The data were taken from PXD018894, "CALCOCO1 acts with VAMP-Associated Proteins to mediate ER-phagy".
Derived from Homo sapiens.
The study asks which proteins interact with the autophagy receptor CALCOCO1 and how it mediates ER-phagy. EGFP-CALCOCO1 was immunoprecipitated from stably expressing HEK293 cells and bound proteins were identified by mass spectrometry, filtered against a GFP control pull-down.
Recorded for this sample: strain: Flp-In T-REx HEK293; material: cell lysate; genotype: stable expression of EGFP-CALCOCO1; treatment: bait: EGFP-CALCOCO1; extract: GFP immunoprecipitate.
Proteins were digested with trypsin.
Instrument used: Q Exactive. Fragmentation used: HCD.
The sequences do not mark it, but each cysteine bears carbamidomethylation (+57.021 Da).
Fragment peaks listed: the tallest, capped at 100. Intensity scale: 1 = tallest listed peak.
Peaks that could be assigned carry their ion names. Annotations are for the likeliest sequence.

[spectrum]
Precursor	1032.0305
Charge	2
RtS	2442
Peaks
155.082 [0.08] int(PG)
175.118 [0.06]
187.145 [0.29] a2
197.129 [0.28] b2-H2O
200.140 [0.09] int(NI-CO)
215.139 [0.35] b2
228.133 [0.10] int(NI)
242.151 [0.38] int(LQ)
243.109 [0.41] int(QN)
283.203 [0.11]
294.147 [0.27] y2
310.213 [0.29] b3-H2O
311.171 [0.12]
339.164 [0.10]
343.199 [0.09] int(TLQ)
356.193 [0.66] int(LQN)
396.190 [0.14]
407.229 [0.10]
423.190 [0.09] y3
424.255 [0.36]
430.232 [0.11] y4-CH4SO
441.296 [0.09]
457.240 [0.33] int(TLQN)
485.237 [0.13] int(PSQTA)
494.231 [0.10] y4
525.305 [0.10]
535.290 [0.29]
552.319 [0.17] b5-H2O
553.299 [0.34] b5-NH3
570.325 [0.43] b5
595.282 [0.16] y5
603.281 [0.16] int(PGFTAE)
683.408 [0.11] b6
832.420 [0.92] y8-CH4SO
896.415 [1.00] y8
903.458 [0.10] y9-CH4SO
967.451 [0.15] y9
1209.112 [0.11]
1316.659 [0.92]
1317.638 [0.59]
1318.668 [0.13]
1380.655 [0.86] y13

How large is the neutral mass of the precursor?
Multiplying (m/z − 1.00728) by 2 gives a neutral mass of 2062.046 Da.

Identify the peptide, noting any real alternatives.
ITLQNIPSQTAPGFTAEM(+15.99)K - secure, 99%

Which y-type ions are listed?
y2, y3, y4, y5, y8, y9 and y13.

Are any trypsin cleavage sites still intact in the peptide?
Count: 0.

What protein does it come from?
Cytosolic carboxypeptidase 1 (AGTPBP1, Q9UPW5), residues 537 to 555.